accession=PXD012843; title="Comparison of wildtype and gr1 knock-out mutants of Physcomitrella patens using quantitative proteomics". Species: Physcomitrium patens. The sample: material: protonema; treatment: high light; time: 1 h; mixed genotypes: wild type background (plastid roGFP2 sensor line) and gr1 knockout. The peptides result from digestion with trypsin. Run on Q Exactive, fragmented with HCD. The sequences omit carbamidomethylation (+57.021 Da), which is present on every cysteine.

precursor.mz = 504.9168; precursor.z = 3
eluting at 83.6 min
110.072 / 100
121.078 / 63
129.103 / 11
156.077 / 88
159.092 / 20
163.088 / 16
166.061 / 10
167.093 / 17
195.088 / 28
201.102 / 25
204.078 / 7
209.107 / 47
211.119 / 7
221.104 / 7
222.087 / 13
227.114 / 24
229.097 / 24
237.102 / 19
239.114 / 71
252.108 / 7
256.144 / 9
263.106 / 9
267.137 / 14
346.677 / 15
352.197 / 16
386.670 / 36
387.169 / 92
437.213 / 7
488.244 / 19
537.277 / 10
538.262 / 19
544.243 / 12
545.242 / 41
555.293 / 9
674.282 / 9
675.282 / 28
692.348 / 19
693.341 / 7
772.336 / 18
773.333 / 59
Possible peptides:
* THLADPWHNTIAH - high, 99%
Modified residues: none | Chemical formula: C68H97N21O19 | Calculated monoisotopic mass: 1511.7270 Da | Matched intensity: 42% | Cleavages seen: 7 of 12 | Peptide ends: one end was not made by the enzyme
What each peak is:
- 110.07: H immonium
- 156.08: y1
- 159.09: W immonium
- 211.12: a2
- 221.10: b2-H2O
- 227.11: y2
- 239.11: b2
- 252.11: HN internal
- 346.68: y6(2+)
- 352.20: b3
- 437.21: HLAD internal
- 488.24: y8(2+)
- 537.28: y5-H2O
- 538.26: b5
- 555.29: y5
- 692.35: y6